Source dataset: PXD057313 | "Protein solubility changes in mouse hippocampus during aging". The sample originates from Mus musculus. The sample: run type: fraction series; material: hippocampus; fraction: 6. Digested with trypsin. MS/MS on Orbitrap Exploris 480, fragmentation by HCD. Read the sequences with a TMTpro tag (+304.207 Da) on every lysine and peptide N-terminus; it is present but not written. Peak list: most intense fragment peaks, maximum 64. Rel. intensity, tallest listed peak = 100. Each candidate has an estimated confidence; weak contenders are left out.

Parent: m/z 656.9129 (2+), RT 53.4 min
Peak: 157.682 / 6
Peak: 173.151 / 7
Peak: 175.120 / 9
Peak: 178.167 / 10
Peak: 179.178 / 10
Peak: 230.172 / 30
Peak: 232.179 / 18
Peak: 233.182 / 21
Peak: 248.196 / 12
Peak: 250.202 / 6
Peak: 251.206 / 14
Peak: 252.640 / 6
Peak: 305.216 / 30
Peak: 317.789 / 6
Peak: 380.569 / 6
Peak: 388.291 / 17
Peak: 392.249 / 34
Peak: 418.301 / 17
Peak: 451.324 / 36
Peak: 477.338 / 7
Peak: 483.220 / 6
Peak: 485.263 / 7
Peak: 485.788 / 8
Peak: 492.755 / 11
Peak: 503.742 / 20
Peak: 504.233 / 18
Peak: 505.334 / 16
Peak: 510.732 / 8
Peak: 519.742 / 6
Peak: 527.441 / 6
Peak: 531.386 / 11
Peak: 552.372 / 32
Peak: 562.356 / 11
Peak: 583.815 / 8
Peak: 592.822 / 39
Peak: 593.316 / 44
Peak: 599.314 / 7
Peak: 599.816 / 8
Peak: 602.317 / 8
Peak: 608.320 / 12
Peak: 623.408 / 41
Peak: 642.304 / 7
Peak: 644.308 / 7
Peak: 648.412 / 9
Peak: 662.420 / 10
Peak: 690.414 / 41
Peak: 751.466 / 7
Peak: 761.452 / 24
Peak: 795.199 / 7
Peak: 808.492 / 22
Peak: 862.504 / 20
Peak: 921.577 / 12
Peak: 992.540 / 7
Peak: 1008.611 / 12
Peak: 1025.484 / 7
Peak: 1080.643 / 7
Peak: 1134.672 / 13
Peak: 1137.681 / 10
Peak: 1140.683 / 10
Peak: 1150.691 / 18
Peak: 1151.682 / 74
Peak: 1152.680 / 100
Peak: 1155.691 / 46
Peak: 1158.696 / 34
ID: SLGQATK (prob. 99%)
Share of listed intensity explained: 30% | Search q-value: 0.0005 | Protein match: Ras association domain-containing protein 8 (Rassf8, Q8CJ96) | Observed mass: 1311.811 Da
Fragment matches:
451.324 → y1
552.372 → y2
623.408 → y3
751.466 → y4
808.492 → y5
921.577 → y6
392.249 → b1
505.334 → b2
562.356 → b3
690.414 → b4
761.452 → b5
862.504 → b6
477.338 → a2
662.420 → a4
305.216 → whole tag